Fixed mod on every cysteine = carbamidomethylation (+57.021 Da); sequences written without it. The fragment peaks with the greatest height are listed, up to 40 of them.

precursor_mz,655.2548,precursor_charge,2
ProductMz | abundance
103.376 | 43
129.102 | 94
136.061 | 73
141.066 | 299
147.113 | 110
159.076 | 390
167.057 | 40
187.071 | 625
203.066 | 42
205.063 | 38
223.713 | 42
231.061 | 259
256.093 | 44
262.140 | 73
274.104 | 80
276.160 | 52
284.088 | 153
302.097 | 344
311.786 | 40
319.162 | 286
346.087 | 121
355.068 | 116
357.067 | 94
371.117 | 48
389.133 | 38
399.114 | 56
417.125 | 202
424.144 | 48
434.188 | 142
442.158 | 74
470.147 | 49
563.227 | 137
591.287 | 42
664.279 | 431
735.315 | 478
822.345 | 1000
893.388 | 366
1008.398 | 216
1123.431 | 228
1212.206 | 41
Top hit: ADDDASATEDGDK (confident)
Modified residues: none
Formula: C49H76N14O28
Monoisotopic mass: 1308.4953 Da
Backbone bonds with an ion: 11 of 12
Source protein: Non-histone chromosomal protein HMG-like (hmgn1b, A0A0R4IBX9)
Location: 70-82
Measured neutral mass: 1308.495 Da
Interpreted peaks:
  129.102 y1-H2O
  147.113 y1
  159.076 a2
  187.071 b2
  203.066 internal-DD-CO
  231.061 internal-DD
  262.140 y2
  274.104 a3
  284.088 b3-H2O
  302.097 b3
  319.162 y3
  346.087 internal-DDD
  389.133 a4
  399.114 b4-H2O
  417.125 b4
  434.188 y4
  470.147 b5-H2O
  563.227 y5
  664.279 y6
  735.315 y7
  822.345 y8
  893.388 y9
  1123.431 y11

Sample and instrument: This one is from Danio rerio. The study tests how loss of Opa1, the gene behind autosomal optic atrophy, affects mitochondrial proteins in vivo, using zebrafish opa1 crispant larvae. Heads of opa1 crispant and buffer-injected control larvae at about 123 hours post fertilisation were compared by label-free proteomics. Conditions of this sample: material: larval heads. Digested with trypsin. Spectra from Q Exactive. Processing: isotope clusters collapsed and converted to charge 1; other peaks left as measured.